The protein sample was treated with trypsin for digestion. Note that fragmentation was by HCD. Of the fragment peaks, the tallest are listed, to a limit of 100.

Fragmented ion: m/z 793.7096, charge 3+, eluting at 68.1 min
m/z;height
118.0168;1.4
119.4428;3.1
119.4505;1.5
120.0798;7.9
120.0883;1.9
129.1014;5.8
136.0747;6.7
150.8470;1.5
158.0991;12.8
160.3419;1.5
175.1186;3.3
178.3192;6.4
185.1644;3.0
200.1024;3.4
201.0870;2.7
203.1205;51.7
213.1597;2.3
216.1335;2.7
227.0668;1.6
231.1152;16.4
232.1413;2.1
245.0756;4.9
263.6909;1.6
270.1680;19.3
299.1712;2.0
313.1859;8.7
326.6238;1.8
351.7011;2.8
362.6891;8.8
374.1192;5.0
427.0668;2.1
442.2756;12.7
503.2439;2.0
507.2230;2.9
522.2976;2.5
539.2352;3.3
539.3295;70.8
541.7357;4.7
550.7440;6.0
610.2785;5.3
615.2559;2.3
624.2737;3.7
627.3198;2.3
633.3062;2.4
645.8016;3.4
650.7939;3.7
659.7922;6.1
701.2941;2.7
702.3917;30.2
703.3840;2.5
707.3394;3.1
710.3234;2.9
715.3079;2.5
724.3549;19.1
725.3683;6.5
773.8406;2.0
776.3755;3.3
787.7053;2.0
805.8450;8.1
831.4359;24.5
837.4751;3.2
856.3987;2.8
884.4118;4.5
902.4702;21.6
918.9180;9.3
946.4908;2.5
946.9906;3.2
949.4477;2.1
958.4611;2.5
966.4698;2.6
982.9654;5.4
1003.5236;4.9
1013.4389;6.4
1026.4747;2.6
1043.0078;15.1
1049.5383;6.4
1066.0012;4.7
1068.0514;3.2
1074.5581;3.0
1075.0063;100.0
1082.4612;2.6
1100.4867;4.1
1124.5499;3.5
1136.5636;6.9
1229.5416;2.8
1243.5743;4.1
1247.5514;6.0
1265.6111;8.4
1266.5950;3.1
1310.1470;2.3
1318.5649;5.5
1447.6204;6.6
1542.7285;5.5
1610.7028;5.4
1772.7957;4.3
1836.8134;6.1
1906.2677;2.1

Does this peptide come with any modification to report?
Yes. Modification entry: oxidation on M7 and N-ethylmaleimide on C8.

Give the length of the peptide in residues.
Residues: 20.

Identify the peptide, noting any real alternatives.
MVPSKPM(ox)C(nem)VESFAEYPPLGR
Chance of being right: 99%
Competing matches: n/a

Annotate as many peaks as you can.
175.1186: y1
232.1413: y2
442.2756: y4
539.3295: y5
270.1680: y5++
702.3917: y6
351.7011: y6++
831.4359: y7
902.4702: y8
1049.5383: y9
1136.5636: y10
1265.6111: y11
633.3062: y11++
1836.8134: y15
918.9180: y15++
982.9654: y16++
1026.4747: y17++
1075.0063: y18++
1124.5499: y19++
231.1152: b2
522.2976: y5-NH3
1043.0078: y18-CH4SO++
203.1205: a2
787.7053: precursor-H2O+++
201.0870: internal AE
216.1335: internal SK
313.1859: internal PSK
120.0798: immonium F
136.0747: immonium Y

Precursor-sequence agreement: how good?
The mass error is -1.6 ppm, as the calculated m/z is 793.7109.

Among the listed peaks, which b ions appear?
b2.